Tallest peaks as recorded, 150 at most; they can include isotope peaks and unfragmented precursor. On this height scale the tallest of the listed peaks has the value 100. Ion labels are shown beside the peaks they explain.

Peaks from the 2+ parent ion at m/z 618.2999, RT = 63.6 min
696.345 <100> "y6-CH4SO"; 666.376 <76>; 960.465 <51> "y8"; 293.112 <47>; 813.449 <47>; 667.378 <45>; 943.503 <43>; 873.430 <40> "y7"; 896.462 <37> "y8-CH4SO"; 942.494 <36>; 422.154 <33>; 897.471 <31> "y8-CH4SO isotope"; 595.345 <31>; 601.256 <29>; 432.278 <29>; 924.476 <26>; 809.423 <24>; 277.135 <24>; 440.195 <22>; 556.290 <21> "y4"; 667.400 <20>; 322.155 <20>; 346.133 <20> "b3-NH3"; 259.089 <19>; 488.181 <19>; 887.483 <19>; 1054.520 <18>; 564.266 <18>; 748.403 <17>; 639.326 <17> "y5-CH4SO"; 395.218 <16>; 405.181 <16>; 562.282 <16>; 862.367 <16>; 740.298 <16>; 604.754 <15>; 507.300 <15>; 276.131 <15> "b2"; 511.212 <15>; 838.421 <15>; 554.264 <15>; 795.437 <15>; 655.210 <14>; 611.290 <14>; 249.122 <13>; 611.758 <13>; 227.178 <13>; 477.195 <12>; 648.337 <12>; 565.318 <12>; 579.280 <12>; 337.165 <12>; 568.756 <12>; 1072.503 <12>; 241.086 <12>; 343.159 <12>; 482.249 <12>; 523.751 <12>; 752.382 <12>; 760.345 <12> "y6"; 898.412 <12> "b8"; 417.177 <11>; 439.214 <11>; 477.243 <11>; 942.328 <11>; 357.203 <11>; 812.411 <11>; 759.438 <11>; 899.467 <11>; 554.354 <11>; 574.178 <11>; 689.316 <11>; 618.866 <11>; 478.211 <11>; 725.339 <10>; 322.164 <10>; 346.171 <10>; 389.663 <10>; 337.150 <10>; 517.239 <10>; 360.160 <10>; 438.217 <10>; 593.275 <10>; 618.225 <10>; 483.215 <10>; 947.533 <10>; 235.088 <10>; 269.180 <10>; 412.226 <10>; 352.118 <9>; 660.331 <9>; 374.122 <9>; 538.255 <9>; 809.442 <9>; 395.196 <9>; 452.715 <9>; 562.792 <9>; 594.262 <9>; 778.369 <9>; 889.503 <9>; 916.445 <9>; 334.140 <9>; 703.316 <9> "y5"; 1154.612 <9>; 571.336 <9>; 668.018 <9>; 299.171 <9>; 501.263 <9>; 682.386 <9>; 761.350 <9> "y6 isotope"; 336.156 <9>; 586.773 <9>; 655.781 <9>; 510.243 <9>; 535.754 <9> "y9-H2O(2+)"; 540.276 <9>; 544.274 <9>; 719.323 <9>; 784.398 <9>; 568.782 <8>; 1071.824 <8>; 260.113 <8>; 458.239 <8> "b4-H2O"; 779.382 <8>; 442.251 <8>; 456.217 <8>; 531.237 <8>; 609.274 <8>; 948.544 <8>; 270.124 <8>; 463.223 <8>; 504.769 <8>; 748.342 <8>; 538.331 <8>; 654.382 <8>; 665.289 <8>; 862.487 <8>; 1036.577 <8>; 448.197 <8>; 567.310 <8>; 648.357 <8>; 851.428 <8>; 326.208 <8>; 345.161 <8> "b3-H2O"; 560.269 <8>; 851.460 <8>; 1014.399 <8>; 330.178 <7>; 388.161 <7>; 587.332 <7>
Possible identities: {"FQSLGM[Oxidation]AFYR": "90%"}
Modifications: oxidation on M6; Monoisotopic mass: 1234.5805 Da; Precursor error: +3.9 ppm; Matched intensity: 18%; Organism: Schizosaccharomyces pombe
Further peaks fit a co-eluting peptide: YEEFAYATLK, charge 2, m/z 617.80; its peaks: b2 293.112, b3 422.154, y5 595.345, y7 813.449, y8 942.494

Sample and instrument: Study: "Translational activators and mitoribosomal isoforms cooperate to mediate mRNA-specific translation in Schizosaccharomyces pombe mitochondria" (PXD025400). Source organism: Schizosaccharomyces pombe 927. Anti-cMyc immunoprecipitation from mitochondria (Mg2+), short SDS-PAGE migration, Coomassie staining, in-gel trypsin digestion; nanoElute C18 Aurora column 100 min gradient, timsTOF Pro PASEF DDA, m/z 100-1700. The proteins were cleaved with trypsin. Spectrometer: timsTOF Pro.